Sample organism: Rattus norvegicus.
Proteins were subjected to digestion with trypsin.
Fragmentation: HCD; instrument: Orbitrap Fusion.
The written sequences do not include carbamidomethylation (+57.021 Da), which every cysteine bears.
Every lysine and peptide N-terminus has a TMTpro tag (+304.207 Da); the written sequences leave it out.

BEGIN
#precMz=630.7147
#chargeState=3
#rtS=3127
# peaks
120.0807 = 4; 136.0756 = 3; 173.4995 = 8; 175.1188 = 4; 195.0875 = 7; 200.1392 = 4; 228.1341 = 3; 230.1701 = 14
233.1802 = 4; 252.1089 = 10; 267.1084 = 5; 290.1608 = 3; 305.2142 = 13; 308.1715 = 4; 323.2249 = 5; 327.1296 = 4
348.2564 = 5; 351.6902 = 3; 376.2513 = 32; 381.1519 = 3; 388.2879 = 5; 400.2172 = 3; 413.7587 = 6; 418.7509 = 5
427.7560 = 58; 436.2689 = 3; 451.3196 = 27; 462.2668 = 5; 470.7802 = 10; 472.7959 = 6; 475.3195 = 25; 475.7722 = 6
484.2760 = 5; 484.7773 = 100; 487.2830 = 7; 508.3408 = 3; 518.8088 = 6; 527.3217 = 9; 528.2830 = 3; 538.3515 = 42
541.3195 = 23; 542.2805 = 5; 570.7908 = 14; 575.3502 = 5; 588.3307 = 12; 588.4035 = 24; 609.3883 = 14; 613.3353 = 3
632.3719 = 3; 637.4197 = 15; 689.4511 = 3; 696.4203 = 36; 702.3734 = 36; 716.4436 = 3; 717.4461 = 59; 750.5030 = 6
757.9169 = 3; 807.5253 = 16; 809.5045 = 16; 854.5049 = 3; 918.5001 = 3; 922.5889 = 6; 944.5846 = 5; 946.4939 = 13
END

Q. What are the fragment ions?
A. 200.1392 -> int. NL-CO, 228.1341 -> int. NL, 252.1089 -> int. HN, 267.1084 -> int. EH, 305.2142 -> tag ion, 348.2564 -> a(1)+, 376.2513 -> b(1)+, 381.1519 -> int. EHN, 418.7509 -> b(5)-H2O++, 427.7560 -> b(5)++, 451.3196 -> y(1)+, 475.3195 -> b(2)+, 475.7722 -> b(6)-H2O++, 484.7773 -> b(6)++, 538.3515 -> y(2)+, 541.3195 -> b(7)++, 588.4035 -> b(3)+, 609.3883 -> y(3)+, 632.3719 -> b(9)-H2O++, 689.4511 -> a(4)+, 696.4203 -> y(4)+, 717.4461 -> b(4)+, 809.5045 -> y(5)+, 854.5049 -> b(5)+, 922.5889 -> y(6)+

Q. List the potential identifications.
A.
1. AVIEHNLLSASK [0.99]

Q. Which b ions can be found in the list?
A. b1, b2, b3, b4, b5, b6 and b7.

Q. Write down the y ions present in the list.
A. y1, y2, y3, y4, y5 and y6.

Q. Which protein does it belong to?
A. COP9 signalosome complex subunit 4 (Cops4, Q68FS2), residues 303 to 314.